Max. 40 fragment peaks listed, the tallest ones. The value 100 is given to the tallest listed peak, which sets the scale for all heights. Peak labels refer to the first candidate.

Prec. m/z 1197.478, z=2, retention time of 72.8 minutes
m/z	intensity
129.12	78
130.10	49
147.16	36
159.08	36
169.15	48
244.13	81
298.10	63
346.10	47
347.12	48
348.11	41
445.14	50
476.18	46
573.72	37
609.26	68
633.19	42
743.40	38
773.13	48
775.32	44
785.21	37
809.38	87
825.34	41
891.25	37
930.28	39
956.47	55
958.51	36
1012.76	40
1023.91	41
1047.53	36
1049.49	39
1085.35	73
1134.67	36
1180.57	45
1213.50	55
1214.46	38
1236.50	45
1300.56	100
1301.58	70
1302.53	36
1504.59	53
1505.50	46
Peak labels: 147.16 y1 | 609.26 y4 | 809.38 y6 | 956.47 y7 | 1085.35 y8 | 1213.50 y9 | 1300.56 y10 | 1504.59 y12 | 445.14 b4 | 775.32 b7 | 129.12 y1-H2O | 347.12 y2-H2O | 169.15 b2-H2O | 298.10 b3-H2O | 159.08 a2 | 1214.46 y9 isotope | 1301.58 y10 isotope | 1505.50 y12 isotope
Leading candidate: VSEETNDDGFSQEM(ox)SLDEW(diox)K
P(correct): 90%
Calculated mass: 2392.9489 Da; Backbone bonds with an ion: 10 of 19; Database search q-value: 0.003; Observed mass: 2392.941 Da

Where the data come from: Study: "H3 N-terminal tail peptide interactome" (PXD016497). This sample is of Xenopus laevis origin. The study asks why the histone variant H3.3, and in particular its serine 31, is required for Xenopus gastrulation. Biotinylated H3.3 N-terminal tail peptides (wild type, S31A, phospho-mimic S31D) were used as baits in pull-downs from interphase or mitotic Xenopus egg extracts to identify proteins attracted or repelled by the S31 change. Experimental condition: material: egg extract; extract: biotinylated H3.3 N-terminal tail peptide pull-down, streptavidin beads. Digestion enzyme: trypsin. MS2 spectra: HCD, acquired on Orbitrap Fusion. The fragment scans are low resolution (about ±0.5 m/z).